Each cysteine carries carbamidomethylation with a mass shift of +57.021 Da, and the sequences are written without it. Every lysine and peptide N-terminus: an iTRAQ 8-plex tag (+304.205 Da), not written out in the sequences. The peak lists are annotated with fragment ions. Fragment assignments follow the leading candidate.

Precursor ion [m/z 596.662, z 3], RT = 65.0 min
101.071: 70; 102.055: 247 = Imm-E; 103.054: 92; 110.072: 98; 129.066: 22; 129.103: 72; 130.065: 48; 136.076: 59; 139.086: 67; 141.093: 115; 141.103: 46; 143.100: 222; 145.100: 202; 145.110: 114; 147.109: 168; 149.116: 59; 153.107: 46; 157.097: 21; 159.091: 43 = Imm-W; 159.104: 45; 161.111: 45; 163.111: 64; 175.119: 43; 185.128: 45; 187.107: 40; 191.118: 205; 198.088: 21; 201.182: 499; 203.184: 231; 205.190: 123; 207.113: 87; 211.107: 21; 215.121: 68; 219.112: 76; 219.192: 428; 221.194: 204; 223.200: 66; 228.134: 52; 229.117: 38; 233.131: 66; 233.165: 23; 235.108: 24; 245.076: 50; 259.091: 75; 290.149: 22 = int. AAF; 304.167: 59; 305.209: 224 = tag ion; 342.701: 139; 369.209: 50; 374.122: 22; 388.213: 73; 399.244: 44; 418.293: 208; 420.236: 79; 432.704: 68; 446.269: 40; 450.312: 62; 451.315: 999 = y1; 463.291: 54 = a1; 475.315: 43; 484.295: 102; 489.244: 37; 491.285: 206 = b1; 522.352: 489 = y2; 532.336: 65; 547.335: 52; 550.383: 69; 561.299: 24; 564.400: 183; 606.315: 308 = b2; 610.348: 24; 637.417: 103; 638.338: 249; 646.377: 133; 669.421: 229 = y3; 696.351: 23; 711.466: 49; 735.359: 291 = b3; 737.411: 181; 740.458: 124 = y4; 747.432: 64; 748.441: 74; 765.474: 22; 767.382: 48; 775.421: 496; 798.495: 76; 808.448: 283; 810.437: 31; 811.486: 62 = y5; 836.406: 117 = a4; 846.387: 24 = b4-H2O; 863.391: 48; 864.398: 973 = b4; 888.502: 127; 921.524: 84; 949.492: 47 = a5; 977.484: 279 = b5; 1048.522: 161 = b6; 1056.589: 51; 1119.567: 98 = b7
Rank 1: WDEELAAFAK
ID confidence: high, 99%
Bonds covered: 9 of 9
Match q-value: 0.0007
Source protein: Peptidase inhibitor 16 (PI16, Q6UXB8)
Species: Homo sapiens
Residues the ladder does not order: none
Probable co-eluting peptide: DAFVAIVQSVK (3+), giving y2 550.383, y3 637.417, b3 638.338, b4 737.411, y4 765.474, b5 808.448, b6 921.524

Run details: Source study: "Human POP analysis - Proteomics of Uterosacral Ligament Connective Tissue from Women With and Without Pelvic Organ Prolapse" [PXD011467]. Sample from Homo sapiens. Sample conditions: material: uterosacral ligament connective tissue. Protein cleavage by trypsin. Measured on Q Exactive.